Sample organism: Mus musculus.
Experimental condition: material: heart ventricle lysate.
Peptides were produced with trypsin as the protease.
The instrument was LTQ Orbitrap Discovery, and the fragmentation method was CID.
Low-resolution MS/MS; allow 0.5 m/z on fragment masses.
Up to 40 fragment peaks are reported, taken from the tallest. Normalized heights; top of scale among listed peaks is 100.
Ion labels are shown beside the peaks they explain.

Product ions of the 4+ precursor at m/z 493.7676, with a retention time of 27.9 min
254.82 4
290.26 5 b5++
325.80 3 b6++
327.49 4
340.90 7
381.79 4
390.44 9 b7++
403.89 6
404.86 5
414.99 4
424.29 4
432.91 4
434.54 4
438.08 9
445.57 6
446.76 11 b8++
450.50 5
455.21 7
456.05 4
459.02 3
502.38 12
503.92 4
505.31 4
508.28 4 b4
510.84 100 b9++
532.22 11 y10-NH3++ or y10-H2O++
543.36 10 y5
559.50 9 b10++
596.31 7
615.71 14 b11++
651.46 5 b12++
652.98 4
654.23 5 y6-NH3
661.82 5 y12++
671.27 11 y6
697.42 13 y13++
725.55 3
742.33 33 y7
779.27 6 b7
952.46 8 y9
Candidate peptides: {"[Carbamidomethyl]-KGQHAAEIQPLAQSHATK": "possible, 50%", "KGQH[Carbamidomethyl]AAEIQPLAQSHATK": "unlikely, 15%", "something else": "unlikely, 35%"}
The site of the modification is ambiguous.